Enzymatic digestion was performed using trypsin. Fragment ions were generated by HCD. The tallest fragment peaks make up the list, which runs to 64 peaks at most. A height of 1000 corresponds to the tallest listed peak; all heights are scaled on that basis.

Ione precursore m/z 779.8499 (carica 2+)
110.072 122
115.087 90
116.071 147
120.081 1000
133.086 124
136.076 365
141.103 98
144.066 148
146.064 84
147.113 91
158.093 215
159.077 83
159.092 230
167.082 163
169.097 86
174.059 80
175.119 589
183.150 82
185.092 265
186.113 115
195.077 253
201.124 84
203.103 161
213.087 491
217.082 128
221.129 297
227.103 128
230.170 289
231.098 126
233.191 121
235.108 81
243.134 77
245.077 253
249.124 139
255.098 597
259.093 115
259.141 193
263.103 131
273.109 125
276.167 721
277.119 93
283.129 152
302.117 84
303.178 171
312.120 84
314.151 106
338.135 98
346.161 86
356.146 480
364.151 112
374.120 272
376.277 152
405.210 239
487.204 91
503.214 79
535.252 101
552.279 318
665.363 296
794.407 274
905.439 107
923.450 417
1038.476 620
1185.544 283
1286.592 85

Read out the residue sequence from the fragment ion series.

The precursor, m/z 779.8499 with charge state 2+, has neutral mass 1557.685 Da.

y series, C-terminal residue first, counted from water plus a proton (19.018):
y1 175.119: +156.101 = R
y2 276.167: +101.048 = T
y3 405.210: +129.043 = E
y4 552.279: +147.069 = F
y5 665.363: +113.084 = L/I
y6 794.407: +129.044 = E
y7 923.450: +129.043 = E
y8 1038.476: +115.026 = D
y9 1185.544: +147.068 = F
y10 1286.592: +101.048 = T
Spacing between the final y ion and MH+: 272.10 = a gap, not read here

The b-ion series, read from the N-terminus, with a start of 1.007 (one proton):
b1 144.066: +143.059 = T with the terminal +42.01
b2 273.109: +129.043 = E

The peptide comes out as [+42.0106]-TETFDEELFETR, calculated mass 1557.683 Da. Telling L from I takes more than these masses.

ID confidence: 99%
Peak assignments: 175.119 (y1), 276.167 (y2), 405.210 (y3), 552.279 (y4), 665.363 (y5), 794.407 (y6), 923.450 (y7), 1038.476 (y8), 1185.544 (y9), 1286.592 (y10), 144.066 (b1), 273.109 (b2), 158.093 (y1-NH3), 259.141 (y2-NH3), 535.252 (y4-NH3), 905.439 (y7-H2O), 255.098 (b2-H2O), 356.146 (b3-H2O), 503.214 (b4-H2O), 116.071 (a1), 346.161 (a3), 203.103 (int. ET-CO), 213.087 (int. ET-H2O), 217.082 (int. DE-CO), 221.129 (int. TF-CO), 231.098 (int. ET), 235.108 (int. FD-CO), 243.134 (int. EL), 245.077 (int. DE), 249.124 (int. TF), 259.093 (int. EE), 263.103 (int. FD), 277.119 (int. FE), 364.151 (int. TFD), 374.120 (int. DEE), 487.204 (int. DEEL), 120.081 (immonium F)